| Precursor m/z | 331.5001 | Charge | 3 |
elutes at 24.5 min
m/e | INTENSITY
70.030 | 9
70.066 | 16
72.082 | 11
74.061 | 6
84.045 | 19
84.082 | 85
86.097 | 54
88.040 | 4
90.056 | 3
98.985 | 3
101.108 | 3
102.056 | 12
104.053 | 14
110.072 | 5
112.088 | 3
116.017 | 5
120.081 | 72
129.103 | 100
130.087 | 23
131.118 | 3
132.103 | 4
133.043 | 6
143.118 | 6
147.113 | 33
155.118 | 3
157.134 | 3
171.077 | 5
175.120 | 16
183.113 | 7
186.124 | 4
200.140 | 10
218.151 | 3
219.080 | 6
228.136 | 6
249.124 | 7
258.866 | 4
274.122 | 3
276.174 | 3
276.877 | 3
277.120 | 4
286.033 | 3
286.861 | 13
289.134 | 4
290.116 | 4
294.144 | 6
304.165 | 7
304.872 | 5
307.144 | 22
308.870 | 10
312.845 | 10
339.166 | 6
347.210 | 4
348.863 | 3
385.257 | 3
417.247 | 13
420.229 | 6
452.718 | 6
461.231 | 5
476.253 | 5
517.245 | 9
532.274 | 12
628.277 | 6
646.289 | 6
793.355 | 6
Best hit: AKFEN(-nh3)LC(cam)K 90%
Modified residues: ammonia loss on N5 and carbamidomethylation on C7; Elemental formula: C44H69N11O13S; Calculated mass: 991.4797 Da; Mass error: -1.2 ppm; Observed mass: 991.478 Da; Order not fixed by the main ion series: none
Ions assigned: y(1) (147.113), y(1)++ (74.061), y(2) (307.144), y(3) (420.229), y(4) (517.245), y(5) (646.289), y(6) (793.355), y(7)++ (461.231), b(2) (200.140), b(3) (347.210), b(4) (476.253), y(1)-H2O (129.103), y(1)-NH3 (130.087), y(2)-H2O (289.134), y(2)-NH3 (290.116), y(5)-H2O (628.277), y(7)-NH3++ (452.718), b(2)-NH3 (183.113), imm. E-H2O (84.045), imm. K-NH3 (84.082), imm. L/I (86.097), imm. K (101.108), imm. E (102.056), imm. F (120.081), imm. C(cam) (133.043)

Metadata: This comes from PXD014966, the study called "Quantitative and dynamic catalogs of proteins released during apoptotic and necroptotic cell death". The sample analysed here came from Homo sapiens. Conditions of this sample: time: 7 h; method: label-free. The peptides come from proteins digested with trypsin. Note that fragmentation was by HCD.